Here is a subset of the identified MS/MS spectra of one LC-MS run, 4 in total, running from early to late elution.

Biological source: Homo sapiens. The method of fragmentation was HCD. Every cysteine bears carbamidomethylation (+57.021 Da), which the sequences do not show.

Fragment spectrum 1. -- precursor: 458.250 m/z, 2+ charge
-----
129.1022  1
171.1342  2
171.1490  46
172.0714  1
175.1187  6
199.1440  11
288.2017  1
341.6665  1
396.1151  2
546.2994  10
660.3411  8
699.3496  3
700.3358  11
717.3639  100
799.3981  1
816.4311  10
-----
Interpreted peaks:
175.1187,y_1
288.2017,y_2
546.2994,y_5
660.3411,y_6
717.3639,y_7
816.4311,y_8
199.1440,b_2
699.3496,y_7-18
700.3358,y_7-17
799.3981,y_8-17
171.1490,a_2
172.0714,int GN
Peptide call: VVGNSGNLR 90%
Modifications: none; Elemental formula: C37H66N14O13

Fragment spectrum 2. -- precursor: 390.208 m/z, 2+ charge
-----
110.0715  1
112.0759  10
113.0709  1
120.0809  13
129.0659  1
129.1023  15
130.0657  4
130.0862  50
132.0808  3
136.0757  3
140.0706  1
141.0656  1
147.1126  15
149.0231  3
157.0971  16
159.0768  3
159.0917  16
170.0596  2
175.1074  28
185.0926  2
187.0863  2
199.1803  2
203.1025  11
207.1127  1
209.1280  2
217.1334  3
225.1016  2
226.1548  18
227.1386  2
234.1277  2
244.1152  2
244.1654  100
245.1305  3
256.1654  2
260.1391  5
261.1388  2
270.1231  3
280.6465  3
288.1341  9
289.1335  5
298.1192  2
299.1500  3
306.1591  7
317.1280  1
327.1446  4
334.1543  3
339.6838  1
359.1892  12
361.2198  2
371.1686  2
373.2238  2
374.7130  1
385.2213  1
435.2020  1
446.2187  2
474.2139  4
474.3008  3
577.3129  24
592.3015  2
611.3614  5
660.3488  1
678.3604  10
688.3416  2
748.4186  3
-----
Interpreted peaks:
147.1126,y_1
244.1654,y_2
577.3129,y_4
678.3604,y_5
339.6838,y_5^2+
203.1025,b_2
129.1023,y_1-18
130.0862,y_1-17
226.1548,y_2-18
227.1386,y_2-17
373.2238,y_3-18
280.6465,y_4-17^2+
660.3488,y_5-18
185.0926,b_2-18
371.1686,b_3-18
175.1074,a_2
217.1334,int FP-28
245.1305,int FP
260.1391,int TW-28
270.1231,int TW-18
288.1341,int TW
306.1591,int WF-28
334.1543,int WF
435.2020,int TWF
120.0809,imm. F
159.0917,imm. W
Peptide call: TTWFPK 85%
Modifications: none; Elemental formula: C39H54N8O9

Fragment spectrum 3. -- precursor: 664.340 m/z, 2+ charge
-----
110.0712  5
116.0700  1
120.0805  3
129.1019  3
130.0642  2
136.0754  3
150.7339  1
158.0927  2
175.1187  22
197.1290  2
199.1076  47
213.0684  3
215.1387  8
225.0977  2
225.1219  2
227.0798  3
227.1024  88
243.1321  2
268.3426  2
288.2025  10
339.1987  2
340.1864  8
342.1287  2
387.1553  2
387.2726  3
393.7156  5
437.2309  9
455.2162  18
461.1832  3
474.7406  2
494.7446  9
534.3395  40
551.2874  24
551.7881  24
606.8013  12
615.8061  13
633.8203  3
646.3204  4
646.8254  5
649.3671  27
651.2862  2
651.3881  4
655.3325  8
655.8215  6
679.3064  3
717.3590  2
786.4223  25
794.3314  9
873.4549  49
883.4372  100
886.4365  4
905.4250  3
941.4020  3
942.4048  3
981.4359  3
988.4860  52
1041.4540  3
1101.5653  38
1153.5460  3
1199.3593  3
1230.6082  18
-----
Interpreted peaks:
175.1187,y_1
288.2025,y_2
387.2726,y_3
534.3395,y_4
649.3671,y_5
786.4223,y_6
393.7156,y_6^2+
873.4549,y_7
437.2309,y_7^2+
988.4860,y_8
494.7446,y_8^2+
1101.5653,y_9
551.2874,y_9^2+
1230.6082,y_10
615.8061,y_10^2+
227.1024,b_2
340.1864,b_3
455.2162,b_4
679.3064,b_6
794.3314,b_7
941.4020,b_8
1153.5460,b_10
158.0927,y_1-17
606.8013,y_10-18^2+
199.1076,a_2
655.3325,precursor-18^2+
655.8215,precursor-17^2+
215.1387,int EI-28
225.0977,int SH
225.1219,int EI-18
243.1321,int EI
110.0712,imm. H
120.0805,imm. F
551.7881,y_9^2+ iso1
942.4048,b_8 iso1
Peptide call: PEIDSHDFVLR 90%
Modifications: none; Elemental formula: C59H90N16O19

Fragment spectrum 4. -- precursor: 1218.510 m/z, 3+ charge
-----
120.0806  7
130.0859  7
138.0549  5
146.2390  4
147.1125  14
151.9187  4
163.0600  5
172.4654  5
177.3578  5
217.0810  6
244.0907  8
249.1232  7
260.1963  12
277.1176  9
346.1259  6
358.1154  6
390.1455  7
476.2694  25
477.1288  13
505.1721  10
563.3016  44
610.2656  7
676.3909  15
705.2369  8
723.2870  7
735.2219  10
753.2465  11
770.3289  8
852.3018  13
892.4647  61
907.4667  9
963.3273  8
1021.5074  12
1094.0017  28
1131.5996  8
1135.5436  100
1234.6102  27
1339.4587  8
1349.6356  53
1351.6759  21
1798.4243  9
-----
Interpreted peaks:
147.1125,y_1
260.1963,y_2
476.2694,y_4
563.3016,y_5
676.3909,y_6
892.4647,y_8
1021.5074,y_9
1135.5436,y_10
1234.6102,y_11
1349.6356,y_12
277.1176,b_2
753.2465,b_6
852.3018,b_7
130.0859,y_1-17
390.1455,b_3-18
505.1721,b_4-18
735.2219,b_6-18
963.3273,b_8-18
249.1232,a_2
217.0810,int SE
244.0907,int EN
346.1259,int TED
477.1288,int MDDD
120.0806,imm. F
Peptide call: EFMDDDVETEDFEENSEEIDVNESELSSEIK selected as M+1 90%
Modifications: none; Elemental formula: C151H226N34O69S